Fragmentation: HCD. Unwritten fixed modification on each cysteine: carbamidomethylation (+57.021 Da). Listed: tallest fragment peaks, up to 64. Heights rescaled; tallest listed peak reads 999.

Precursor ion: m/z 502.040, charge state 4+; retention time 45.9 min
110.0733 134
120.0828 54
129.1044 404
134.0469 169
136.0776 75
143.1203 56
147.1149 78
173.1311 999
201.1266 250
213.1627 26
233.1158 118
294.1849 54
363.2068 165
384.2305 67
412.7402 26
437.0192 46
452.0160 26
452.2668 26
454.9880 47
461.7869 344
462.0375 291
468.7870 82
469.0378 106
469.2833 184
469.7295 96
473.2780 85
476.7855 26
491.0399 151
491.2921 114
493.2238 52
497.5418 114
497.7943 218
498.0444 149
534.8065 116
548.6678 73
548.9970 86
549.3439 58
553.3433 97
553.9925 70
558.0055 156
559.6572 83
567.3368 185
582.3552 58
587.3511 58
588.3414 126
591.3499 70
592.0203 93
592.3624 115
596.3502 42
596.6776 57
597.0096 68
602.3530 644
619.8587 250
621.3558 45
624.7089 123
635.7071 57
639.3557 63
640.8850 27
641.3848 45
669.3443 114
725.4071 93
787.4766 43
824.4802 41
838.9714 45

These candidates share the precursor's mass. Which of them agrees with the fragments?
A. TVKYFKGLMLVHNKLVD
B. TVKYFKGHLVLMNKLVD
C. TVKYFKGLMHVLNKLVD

TVKYFKGLMLVHNKLVD, labeled A. Matching the b and y ions to the spectrum gives 20 for A, 16 for B and 17 for C.

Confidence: firm, 99%
Assignments:
y1 134.0469
y2 233.1158
y5 588.3414
y6 725.4071
y6²⁺ 363.2068
y11²⁺ 619.8587
y14²⁺ 838.9714
y14³⁺ 559.6572
y15³⁺ 602.3530
y15⁴⁺ 452.0160
y16⁴⁺ 476.7855
b2 201.1266
b5 639.3557
b6²⁺ 384.2305
b7 824.4802
b7²⁺ 412.7402
b8²⁺ 469.2833
b9²⁺ 534.8065
b10²⁺ 591.3499
b11²⁺ 640.8850
b12³⁺ 473.2780
b14³⁺ 553.9925
b16³⁺ 624.7089
b5-H2O 621.3558
a2 173.1311
parent-H2O⁴⁺ 497.5418
parent-NH3⁴⁺ 497.7943
int(LV) 213.1627
int(KYFK) 567.3368
imm(H) 110.0733
imm(F) 120.0828
imm(Y) 136.0776
y15⁴⁺ isotope 452.2668
parent-NH3⁴⁺ isotope 498.0444